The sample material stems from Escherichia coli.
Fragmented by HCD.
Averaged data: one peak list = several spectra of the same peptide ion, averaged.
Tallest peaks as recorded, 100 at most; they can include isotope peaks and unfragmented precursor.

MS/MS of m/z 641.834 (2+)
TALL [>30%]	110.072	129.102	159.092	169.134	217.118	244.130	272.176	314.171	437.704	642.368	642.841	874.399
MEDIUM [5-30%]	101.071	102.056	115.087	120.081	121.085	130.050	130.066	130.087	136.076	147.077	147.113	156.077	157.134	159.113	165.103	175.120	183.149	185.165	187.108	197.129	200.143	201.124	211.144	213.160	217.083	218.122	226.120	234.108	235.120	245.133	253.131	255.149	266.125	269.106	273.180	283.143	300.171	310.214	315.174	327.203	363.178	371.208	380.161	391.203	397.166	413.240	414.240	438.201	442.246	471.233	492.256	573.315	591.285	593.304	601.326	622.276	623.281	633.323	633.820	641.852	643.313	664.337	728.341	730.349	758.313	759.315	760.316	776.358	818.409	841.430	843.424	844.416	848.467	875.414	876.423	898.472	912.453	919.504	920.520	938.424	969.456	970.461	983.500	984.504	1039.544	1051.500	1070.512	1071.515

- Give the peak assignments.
    147.113 y1
  391.203 y3
  591.285 y5
  728.341 y6
  841.430 y7
  983.500 y9
  492.256 y9++
  300.171 b2
  371.208 b3
  442.246 b4
  129.102 y1-H2O
  130.087 y1-NH3
  327.203 y3-CH4SO
  664.337 y6-CH4SO
  848.467 y8-CH4SO
  919.504 y9-CH4SO
  272.176 a2
  633.323 precursor-NH3++
  102.056 imm. E
  110.072 imm. H
  159.092 imm. W
  273.180 a2 isotope
  633.820 precursor-NH3++ isotope
  920.520 y9-CH4SO isotope
  984.504 y9 isotope

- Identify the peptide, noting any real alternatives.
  {"WLAAIHAEPM(+15.99)K": 0.98}

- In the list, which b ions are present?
  b2, b3 and b4.

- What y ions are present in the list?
  y1, y3, y5, y6, y7 and y9.